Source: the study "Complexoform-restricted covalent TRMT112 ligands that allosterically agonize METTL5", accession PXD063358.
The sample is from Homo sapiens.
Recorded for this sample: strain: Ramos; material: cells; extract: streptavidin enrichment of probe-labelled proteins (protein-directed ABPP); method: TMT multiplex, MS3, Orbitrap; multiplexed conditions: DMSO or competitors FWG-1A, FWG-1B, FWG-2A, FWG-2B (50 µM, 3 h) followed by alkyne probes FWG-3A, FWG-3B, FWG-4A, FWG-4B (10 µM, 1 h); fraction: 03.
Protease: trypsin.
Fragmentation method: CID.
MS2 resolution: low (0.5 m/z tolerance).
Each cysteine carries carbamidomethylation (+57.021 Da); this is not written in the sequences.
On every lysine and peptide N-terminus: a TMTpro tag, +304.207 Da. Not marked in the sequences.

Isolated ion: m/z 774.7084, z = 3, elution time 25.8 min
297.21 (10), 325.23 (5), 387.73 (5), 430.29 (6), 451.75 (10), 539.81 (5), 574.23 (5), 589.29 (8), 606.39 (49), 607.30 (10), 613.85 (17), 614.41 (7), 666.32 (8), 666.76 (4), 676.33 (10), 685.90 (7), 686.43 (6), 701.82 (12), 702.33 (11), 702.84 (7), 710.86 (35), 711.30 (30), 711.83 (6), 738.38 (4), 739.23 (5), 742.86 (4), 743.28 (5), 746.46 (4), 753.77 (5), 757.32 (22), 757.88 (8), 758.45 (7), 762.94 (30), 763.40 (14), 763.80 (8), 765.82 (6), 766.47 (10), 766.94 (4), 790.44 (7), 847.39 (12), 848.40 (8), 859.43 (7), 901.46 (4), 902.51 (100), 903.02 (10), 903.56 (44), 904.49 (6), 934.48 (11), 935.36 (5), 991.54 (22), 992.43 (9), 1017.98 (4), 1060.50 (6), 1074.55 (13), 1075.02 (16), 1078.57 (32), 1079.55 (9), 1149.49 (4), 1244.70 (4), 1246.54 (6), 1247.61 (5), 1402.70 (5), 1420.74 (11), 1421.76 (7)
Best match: TAEPAQPSSASGSGNSDDAIR
How sure: 99%
PTMs: only the fixed ones; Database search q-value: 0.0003; From protein: Homeobox protein cut-like 1 (CUX1, P39880); Organism: Homo sapiens; Order not fixed by the main ion series: T1-E3, P4-Q6, P7-S9, D17-A19
Annotated peaks: 451.75 is b(6) 2+ | 539.81 is y(11) 2+ | 589.29 is y(5) | 606.39 is b(3) | 607.30 is b(3) isotope | 613.85 is b(10)-H2O 2+ | 666.32 is b(11) 2+ | 676.33 is y(6) | 685.90 is b(12)-H2O 2+ | 701.82 is y(15)-H2O 2+ | 710.86 is y(15) 2+ | 738.38 is b(13) 2+ | 746.46 is a(5) | 757.88 is b(14)-H2O 2+ | 790.44 is y(7) | 847.39 is y(8) | 848.40 is y(8) isotope | 902.51 is b(6) | 934.48 is y(9) | 935.36 is y(9) isotope | 991.54 is y(10) | 992.43 is y(10) isotope | 1017.98 is b(19) 2+ | 1060.50 is y(11)-H2O | 1074.55 is b(20) 2+ | 1078.57 is y(11) | 1079.55 is y(11) isotope | 1149.49 is y(12) | 1244.70 is b(10) | 1402.70 is y(15)-H2O | 1420.74 is y(15) | 1421.76 is y(15) isotope